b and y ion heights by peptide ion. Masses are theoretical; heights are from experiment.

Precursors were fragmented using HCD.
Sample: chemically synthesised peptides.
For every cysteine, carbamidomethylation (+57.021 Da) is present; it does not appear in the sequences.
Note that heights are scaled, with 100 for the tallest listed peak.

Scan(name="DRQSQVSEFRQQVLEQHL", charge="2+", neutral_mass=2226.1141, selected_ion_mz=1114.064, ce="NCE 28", msms=[(1056.551,100,"y_17²⁺"),(915.958,29,"b_15²⁺"),(1048.517,29,"b_17²⁺"),(930.428,11,"b_8"),(979.988,5,"b_16²⁺"),(1297.701,4,"y_10"),(269.161,3,"y_2"),(639.346,3,"y_5"),(272.135,3,"b_2"),(851.437,2,"b_14²⁺"),(526.262,2,"y_4"),(714.353,2,"b_6"),(801.385,2,"b_7"),(615.284,2,"b_5")])

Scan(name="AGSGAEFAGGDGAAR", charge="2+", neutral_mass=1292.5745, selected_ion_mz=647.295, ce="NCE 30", msms=[(821.390,100,"y_9"),(603.284,97,"y_7"),(674.322,96,"y_8"),(950.433,58,"y_10"),(374.215,26,"y_4"),(1021.470,19,"y_11"),(344.156,19,"b_5"),(546.263,18,"y_6"),(175.119,14,"y_1"),(1078.491,13,"y_12"),(473.199,13,"b_6"),(273.119,13,"b_4"),(620.267,12,"b_7"),(129.066,11,"b_2"),(216.098,10,"b_3"),(489.242,7,"y_5"),(691.305,5,"b_8"),(246.156,4,"y_2"),(611.776,4,"y_14²⁺"),(475.720,3,"y_10²⁺")])

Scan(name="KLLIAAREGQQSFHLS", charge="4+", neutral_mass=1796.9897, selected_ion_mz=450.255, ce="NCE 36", msms=[(110.071,100,"imm H"),(355.270,73,"b_3"),(468.354,43,"b_4"),(356.193,33,"y_3"),(590.293,25,"y_5"),(540.830,25,"b_10²⁺"),(503.261,21,"y_4"),(106.050,18,"y_1"),(476.801,18,"b_9²⁺"),(242.186,18,"b_2"),(219.134,11,"y_2"),(539.392,7,"b_5"),(295.650,5,"y_5²⁺"),(665.829,5,"y_12²⁺"),(383.769,4,"b_7²⁺"),(448.290,3,"b_8²⁺"),(604.859,3,"b_11²⁺"),(718.352,3,"y_6"),(516.741,1,"y_9²⁺"),(270.199,1,"b_5²⁺")])

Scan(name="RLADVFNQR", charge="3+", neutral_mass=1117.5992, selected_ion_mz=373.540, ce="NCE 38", msms=[(456.257,100,"b_4"),(417.220,25,"y_3"),(564.289,15,"y_4"),(175.119,14,"y_1"),(555.325,8,"b_5"),(341.230,8,"b_3"),(303.178,7,"y_2"),(270.192,5,"b_2"),(663.357,1,"y_5"),(702.393,1,"b_6")])

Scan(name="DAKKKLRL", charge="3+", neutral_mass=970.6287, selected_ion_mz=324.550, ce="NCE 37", msms=[(529.382,100,"y_4"),(288.203,86,"y_2"),(401.287,77,"y_3"),(657.477,74,"y_5"),(393.290,7,"y_6²⁺"),(329.242,7,"y_5²⁺")])

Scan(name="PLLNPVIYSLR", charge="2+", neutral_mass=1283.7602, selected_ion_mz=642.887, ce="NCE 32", msms=[(847.504,100,"y_7"),(211.144,80,"b_2"),(961.547,51,"y_8"),(1074.631,44,"y_9"),(324.228,22,"b_3"),(538.298,20,"y_4"),(438.271,14,"b_4"),(424.255,14,"y_7²⁺"),(1187.715,10,"y_10"),(651.382,9,"y_5"),(175.119,8,"y_1"),(750.451,7,"y_6"),(288.203,6,"y_2")])

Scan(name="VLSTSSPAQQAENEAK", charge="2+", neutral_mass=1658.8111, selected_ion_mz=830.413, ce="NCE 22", msms=[(1085.522,100,"y_10"),(724.337,65,"y_14²⁺"),(1172.554,35,"y_11"),(1259.586,22,"y_12"),(543.265,18,"y_10²⁺"),(575.304,17,"b_6"),(1447.666,17,"y_14"),(213.160,15,"b_2"),(661.315,15,"y_6"),(680.821,14,"y_13²⁺"),(789.374,13,"y_7"),(461.235,11,"y_4"),(780.879,10,"y_15²⁺"),(218.150,10,"y_2"),(999.511,10,"b_10"),(1199.590,9,"b_12"),(488.271,9,"b_5"),(586.781,7,"y_11²⁺"),(300.192,7,"b_3"),(147.113,7,"y_1"),(1442.676,6,"b_14"),(1360.634,6,"y_13"),(917.432,6,"y_8"),(590.278,6,"y_5"),(630.297,5,"y_12²⁺"),(347.193,4,"y_3"),(401.239,4,"b_4")])

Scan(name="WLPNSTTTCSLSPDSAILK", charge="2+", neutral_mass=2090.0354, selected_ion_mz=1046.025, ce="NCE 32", msms=[(896.443,100,"y_17²⁺"),(743.430,82,"y_7"),(830.462,62,"y_8"),(1030.578,42,"y_10"),(1291.656,41,"y_12"),(1190.609,39,"y_11"),(1392.704,34,"y_13"),(260.197,32,"y_2"),(531.350,30,"y_5"),(1791.879,25,"y_17"),(1580.784,24,"y_15"),(943.546,17,"y_9"),(300.171,17,"b_2"),(1493.752,17,"y_14"),(147.113,16,"y_1"),(373.281,15,"y_3"),(1694.827,9,"y_16"),(444.318,8,"y_4"),(952.985,7,"y_18²⁺")])

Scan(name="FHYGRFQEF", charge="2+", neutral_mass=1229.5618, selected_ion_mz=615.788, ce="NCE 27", msms=[(946.442,100,"y_7"),(285.135,60,"b_2"),(542.254,54,"y_8²⁺"),(783.378,25,"y_6"),(533.249,17,"b_8²⁺"),(448.198,11,"b_3"),(468.727,7,"b_7²⁺"),(166.086,4,"y_1"),(936.448,4,"b_7"),(1065.490,3,"b_8"),(1083.501,3,"y_8"),(661.320,1,"b_5"),(808.389,1,"b_6"),(726.357,1,"y_5"),(295.129,1,"y_2")])

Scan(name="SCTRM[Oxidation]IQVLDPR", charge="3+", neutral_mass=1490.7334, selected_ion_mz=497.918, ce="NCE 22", msms=[(272.172,100,"y_2"),(447.202,35,"b_7²⁺"),(496.736,33,"b_8²⁺"),(610.792,25,"b_10²⁺"),(599.351,22,"y_5"),(622.843,20,"y_10²⁺"),(500.283,14,"y_4"),(893.397,10,"b_7"),(765.338,9,"b_6"),(248.070,9,"b_2"),(727.410,6,"y_6"),(553.278,5,"b_9²⁺"),(383.173,4,"b_6²⁺"),(326.631,4,"b_5²⁺"),(652.254,4,"b_5"),(387.199,3,"y_3"),(992.465,3,"b_8"),(572.319,2,"y_9²⁺"),(175.119,2,"y_1"),(300.179,1,"y_5²⁺"),(505.219,1,"b_4"),(250.645,1,"y_4²⁺"),(702.858,1,"y_11²⁺"),(364.208,1,"y_6²⁺"),(349.118,1,"b_3"),(494.268,1,"y_8²⁺"),(840.494,1,"y_7"),(420.751,1,"y_7²⁺")])

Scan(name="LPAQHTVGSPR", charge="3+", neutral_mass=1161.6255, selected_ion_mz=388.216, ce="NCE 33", msms=[(416.225,100,"y_4"),(753.400,62,"y_7"),(616.341,60,"y_6"),(515.294,54,"y_5"),(525.278,47,"y_10²⁺"),(175.119,42,"y_1"),(377.204,30,"y_7²⁺"),(476.752,28,"y_9²⁺"),(272.172,21,"y_2"),(881.459,9,"y_8"),(359.204,8,"y_3"),(211.144,6,"b_2")])

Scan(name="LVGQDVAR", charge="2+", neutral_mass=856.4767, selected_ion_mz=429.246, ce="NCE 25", msms=[(645.331,100,"y_6"),(213.160,18,"b_2"),(744.400,11,"y_7"),(460.251,6,"y_4"),(588.310,3,"y_5"),(372.704,3,"y_7²⁺"),(345.224,3,"y_3"),(246.156,1,"y_2"),(270.181,1,"b_3"),(175.119,1,"y_1"),(294.659,1,"y_5²⁺"),(323.169,1,"y_6²⁺"),(398.240,1,"b_4"),(513.267,1,"b_5")])

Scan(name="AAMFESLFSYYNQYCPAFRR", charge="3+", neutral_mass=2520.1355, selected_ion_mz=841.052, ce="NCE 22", msms=[(886.404,100,"y_13²⁺"),(986.462,84,"y_15²⁺"),(1050.983,77,"y_16²⁺"),(1124.518,69,"y_17²⁺"),(812.870,52,"y_12²⁺"),(942.946,30,"y_14²⁺"),(274.122,25,"b_3"),(1190.038,20,"y_18²⁺"),(750.349,15,"b_7"),(769.354,12,"y_11²⁺"),(550.233,11,"b_5"),(421.190,9,"b_4"),(143.081,9,"b_2"),(687.822,9,"y_10²⁺"),(637.265,4,"b_6"),(606.291,3,"y_9²⁺"),(175.119,3,"y_1"),(1225.556,2,"y_19²⁺"),(403.708,2,"y_6²⁺")])